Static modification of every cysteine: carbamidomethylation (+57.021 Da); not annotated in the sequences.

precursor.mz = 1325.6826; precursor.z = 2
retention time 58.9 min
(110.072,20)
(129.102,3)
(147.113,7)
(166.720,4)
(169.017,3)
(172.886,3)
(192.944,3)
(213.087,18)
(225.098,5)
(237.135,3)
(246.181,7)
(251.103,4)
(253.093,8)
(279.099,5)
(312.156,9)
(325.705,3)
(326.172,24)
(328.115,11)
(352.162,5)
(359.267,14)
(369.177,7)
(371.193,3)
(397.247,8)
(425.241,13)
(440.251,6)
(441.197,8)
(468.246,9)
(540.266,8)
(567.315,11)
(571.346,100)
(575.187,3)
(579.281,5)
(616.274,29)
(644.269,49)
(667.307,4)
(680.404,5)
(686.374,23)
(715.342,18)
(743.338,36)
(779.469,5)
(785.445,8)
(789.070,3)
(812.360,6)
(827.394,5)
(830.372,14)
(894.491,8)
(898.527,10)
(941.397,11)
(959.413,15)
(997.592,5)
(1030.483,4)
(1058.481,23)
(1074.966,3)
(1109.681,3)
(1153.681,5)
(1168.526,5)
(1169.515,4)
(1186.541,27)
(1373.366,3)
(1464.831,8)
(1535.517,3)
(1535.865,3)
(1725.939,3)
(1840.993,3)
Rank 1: DYIDHVSQ(deam)VQPVDGVVLVDPDLVK
Estimated confidence: 0.99
Mods: deamidation on Q8; Calculated monoisotopic mass: 2649.3538 Da; Mass error: -1.2 ppm; Cleavages seen: 16 of 23; Taxon: Homo sapiens; Order not fixed by the main ion series: D1-Y2, I3-H5, P11-D13, G14-V15, P20-D21
What each peak is: 110.072 is immonium H | 129.102 is y_1-H2O | 147.113 is y_1 | 213.087 is internal DP | 225.098 is internal DH-CO | 237.135 is internal HV | 246.181 is y_2 | 251.103 is a_2 | 253.093 is internal DH | 279.099 is b_2 | 312.156 is internal PVD | 326.172 is internal PDL | 328.115 is internal DPD | 352.162 is internal DHV | 359.267 is y_3 | 369.177 is internal PVDG | 371.193 is internal VDGV | 425.241 is internal LVDP | 441.197 is internal DPDL | 468.246 is internal PVDGV | 567.315 is internal PVDGVV | 571.346 is y_5 | 616.274 is a_5 | 644.269 is b_5 | 686.374 is y_6 | 715.342 is a_6 | 743.338 is b_6 | 785.445 is y_7 | 812.360 is b_7-H2O | 827.394 is b_15^2 | 830.372 is b_7 | 898.527 is y_8 | 941.397 is b_8-H2O | 959.413 is b_8 | 997.592 is y_9 | 1030.483 is a_9 | 1058.481 is b_9 | 1153.681 is y_11 | 1168.526 is b_10-H2O | 1169.515 is b_10-NH3 | 1186.541 is b_10 | 1464.831 is y_14

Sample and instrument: The sample was obtained from Homo sapiens. Cleavage enzyme: trypsin. Ions fragmented via HCD.